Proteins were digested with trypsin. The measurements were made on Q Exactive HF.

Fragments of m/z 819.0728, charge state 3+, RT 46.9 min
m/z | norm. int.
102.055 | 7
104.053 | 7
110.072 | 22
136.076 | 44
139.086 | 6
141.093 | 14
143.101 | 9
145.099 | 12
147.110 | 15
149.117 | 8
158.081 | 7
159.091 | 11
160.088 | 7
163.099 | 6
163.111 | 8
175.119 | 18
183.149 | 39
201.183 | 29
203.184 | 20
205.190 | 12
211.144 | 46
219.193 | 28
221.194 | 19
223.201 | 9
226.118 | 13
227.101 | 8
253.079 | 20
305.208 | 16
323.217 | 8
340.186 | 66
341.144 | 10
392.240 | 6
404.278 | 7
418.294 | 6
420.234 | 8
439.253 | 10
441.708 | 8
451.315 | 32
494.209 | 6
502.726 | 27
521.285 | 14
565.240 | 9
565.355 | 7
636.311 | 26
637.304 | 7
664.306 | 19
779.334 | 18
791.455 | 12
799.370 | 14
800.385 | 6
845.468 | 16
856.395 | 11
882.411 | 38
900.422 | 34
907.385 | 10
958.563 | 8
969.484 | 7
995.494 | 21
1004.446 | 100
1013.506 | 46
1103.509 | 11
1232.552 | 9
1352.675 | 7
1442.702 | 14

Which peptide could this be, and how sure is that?
[+304.2054]-TDDYTIPLEVPQDVTC[+57.0215]ER
Certainty: 99%

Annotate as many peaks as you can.
102.055 → imm. E
136.076 → imm. Y
175.119 → y1
183.149 → internal IP-CO
211.144 → internal IP
226.118 → internal PQ
340.186 → internal PLE
341.144 → internal PQD
439.253 → internal PLEV
494.209 → y8-NH3^2+
502.726 → y8^2+
521.285 → b2
565.240 → y4
636.311 → b3
664.306 → y5
779.334 → y6
799.370 → b4
882.411 → b5-H2O
900.422 → b5
907.385 → y7
995.494 → b6-H2O
1004.446 → y8
1013.506 → b6
1103.509 → y9
1232.552 → y10
1352.675 → b9
1442.702 → y12